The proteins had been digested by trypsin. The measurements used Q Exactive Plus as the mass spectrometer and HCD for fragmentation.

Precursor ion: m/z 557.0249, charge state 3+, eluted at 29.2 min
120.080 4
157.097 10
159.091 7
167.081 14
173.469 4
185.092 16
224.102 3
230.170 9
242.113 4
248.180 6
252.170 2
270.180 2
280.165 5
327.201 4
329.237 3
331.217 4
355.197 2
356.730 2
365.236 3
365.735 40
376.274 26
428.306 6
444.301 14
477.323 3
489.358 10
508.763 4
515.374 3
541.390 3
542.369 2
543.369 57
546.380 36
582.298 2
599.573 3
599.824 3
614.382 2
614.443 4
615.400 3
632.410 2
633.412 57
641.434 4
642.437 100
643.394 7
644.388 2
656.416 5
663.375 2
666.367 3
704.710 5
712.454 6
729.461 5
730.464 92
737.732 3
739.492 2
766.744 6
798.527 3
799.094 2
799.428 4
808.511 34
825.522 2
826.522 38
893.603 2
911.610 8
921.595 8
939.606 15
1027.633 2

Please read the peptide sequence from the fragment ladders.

The precursor at m/z 557.0249, charge 3+, has a neutral mass of 1668.053 Da.

y ladder, starting at 19.018 for water plus a proton, read from the C-terminus:
y1 376.274: +357.256 = K(+229.16)
y2 489.358: +113.084 = L/I
y3 546.380: +57.022 = G
y4 633.412: +87.032 = S
y5 730.464: +97.052 = P
y? 1027.633: +297.169 = an unresolved gap
From: last y ion; to: whole peptide (MH+); difference: 641.43 = an unresolved gap

b ladder, read from the N-terminal end, beginning with a proton (1.007):
b1 331.217: +330.210 = T with the terminal +229.16
b2 444.301: +113.084 = L/I
b3 543.369: +99.068 = V
b4 642.437: +99.068 = V
b5 739.492: +97.055 = P
b6 826.522: +87.030 = S
b7 939.606: +113.084 = L/I

The sequence assigned to this spectrum is [+229.1629]-TLVVPSLPSGLK[+229.1629], and its computed mass is 1668.059 Da. Caveat: nothing in these steps tells L from I.

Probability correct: 0.99
Annotation: {"internal PS-CO": 157.097, "internal PS-H2O": 167.081, "internal PS": 185.092, "internal PSG-H2O": 224.102, "whole tag": 230.170, "internal PSG": 242.113, "b1": 331.217, "internal LPSG": 355.197, "y5-H2O++": 356.730, "y5++": 365.735, "y1": 376.274, "b2": 444.301, "y2": 489.358, "a3": 515.374, "b3": 543.369, "y3": 546.380, "a4": 614.443, "y4-H2O": 615.400, "y4": 633.412, "b4": 642.437, "y5-H2O": 712.454, "y5": 730.464, "b5": 739.492, "a6": 798.527, "b6-H2O": 808.511, "b6": 826.522, "a7": 911.610, "b7-H2O": 921.595, "b7": 939.606, "y8": 1027.633}